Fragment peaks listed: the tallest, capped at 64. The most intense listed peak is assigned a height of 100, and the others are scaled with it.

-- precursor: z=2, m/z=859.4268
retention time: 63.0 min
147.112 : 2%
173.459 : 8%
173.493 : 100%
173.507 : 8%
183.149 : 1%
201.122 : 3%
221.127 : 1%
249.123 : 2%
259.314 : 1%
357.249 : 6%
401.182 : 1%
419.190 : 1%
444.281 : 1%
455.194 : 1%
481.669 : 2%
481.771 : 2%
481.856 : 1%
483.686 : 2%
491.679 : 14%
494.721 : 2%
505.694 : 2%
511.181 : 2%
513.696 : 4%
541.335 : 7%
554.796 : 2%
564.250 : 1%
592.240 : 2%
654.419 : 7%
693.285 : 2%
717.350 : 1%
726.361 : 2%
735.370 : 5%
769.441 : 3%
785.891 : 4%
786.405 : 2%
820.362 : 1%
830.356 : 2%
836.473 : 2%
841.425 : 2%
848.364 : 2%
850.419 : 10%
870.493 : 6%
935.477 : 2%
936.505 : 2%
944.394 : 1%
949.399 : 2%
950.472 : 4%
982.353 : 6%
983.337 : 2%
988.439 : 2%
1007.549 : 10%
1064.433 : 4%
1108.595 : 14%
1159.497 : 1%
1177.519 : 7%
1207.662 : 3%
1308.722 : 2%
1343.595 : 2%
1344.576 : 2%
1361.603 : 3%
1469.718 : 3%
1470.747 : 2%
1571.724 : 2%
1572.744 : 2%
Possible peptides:
1. FTC[+58.0055]TVTHTDLPSPLK | very strong, 99%
Elemental formula: C76H120N18O25S; Mass error: -0.1 ppm; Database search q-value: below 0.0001; Precursor neutral mass: 1716.839 Da
Interpreted peaks: 1108.595 (y10); 850.419 (p-H2O 2+); 1007.549 (y9); 541.335 (y5); 1177.519 (b10); 654.419 (y6); 357.249 (y3); 870.493 (y8); 735.370 (y13 2+); 785.891 (y14 2+); 1064.433 (b9); 1469.718 (y13); 1207.662 (y11); 1361.603 (b12); 769.441 (y7); 147.112 (y1); 830.356 (b7-H2O); 1343.595 (b12-H2O); 249.123 (b2); 726.361 (y13-H2O 2+); 848.364 (b7); 592.240 (b5-H2O); 511.181 (b4); 554.796 (y10 2+); 949.399 (b8); 1308.722 (y12); 1571.724 (b14); 693.285 (b6-H2O); 820.362 (a7); 221.127 (a2); 1159.497 (b10-H2O); 444.281 (y4)

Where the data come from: The sample is from Sus scrofa. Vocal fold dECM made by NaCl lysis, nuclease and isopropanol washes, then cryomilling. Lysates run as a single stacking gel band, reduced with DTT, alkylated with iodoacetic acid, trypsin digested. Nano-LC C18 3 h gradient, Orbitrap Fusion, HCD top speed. Conditions of this sample: material: vocal fold; treatment: native (not decellularized). Proteins were proteolysed with trypsin. Acquired on Orbitrap Fusion.